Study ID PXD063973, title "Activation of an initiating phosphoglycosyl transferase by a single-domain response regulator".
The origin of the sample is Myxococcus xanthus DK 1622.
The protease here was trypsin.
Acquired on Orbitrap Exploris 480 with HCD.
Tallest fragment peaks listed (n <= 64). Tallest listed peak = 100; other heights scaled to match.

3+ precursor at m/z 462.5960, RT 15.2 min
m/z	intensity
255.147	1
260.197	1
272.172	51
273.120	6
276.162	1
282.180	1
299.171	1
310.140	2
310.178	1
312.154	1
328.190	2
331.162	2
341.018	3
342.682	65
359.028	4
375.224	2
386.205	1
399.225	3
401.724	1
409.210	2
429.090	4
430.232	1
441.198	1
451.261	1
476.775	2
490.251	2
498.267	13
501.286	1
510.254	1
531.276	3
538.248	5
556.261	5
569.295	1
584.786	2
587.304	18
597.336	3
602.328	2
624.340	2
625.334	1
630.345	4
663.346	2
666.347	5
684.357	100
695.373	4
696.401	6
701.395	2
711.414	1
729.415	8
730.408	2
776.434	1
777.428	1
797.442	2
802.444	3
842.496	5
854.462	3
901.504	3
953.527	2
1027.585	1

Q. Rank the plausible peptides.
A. SGQIVVTVSKDPR
Est. probability: 99%

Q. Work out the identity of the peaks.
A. 272.172 is y2, 498.267 is y4-NH3, 273.120 is b3, 802.444 is y7, 597.336 is b12-H2O²⁺, 854.462 is b9-NH3, 901.504 is y8, 602.328 is y5, 701.395 is y6, 331.162 is SKD internal, 255.147 is y2-NH3, 386.205 is b4, 430.232 is VSKD internal, 451.261 is y8²⁺, 299.171 is GQI internal, 401.724 is y7²⁺
Looks chimeric with: AGLPPDVEK, 2+, precursor 463.25. Ions: 375.224 is y3, 490.251 is y4, 587.304 is y5, 684.357 is y6, 797.442 is y7